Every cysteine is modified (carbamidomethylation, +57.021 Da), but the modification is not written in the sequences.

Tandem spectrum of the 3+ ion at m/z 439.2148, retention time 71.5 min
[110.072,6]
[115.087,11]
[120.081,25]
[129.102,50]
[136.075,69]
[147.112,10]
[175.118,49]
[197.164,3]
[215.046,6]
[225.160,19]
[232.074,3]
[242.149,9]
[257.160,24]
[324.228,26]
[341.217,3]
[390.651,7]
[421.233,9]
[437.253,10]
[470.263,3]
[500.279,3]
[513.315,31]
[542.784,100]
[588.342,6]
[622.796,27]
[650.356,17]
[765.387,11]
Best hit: ACGWNRAPIDR (confidence 99%)
Modified residues: only the fixed ones; Calculated mass: 1314.6251 Da; Matched intensity: 36%; Bonds covered: 5 of 10; Organism: Pseudomonas putida; Neutral mass: 1314.623 Da; Stretches of unproven order: G3-W4, N5-A7, P8-D10
What each peak is:
y1+	175.118
b2+	232.074
y7++	421.233
y4+	500.279
y9++	542.784
y10++	622.796

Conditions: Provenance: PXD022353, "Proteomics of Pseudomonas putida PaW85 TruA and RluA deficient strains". The sample originates from Pseudomonas putida KT2440. Sample conditions: strain: PaW85 (KT2440 isogenic); material: whole cells; genotype: rluA deletion; medium: M9 glucose + casamino acids; time: mid-log phase. Peptides were produced with trypsin as the protease. Spectra were acquired on LTQ Orbitrap XL.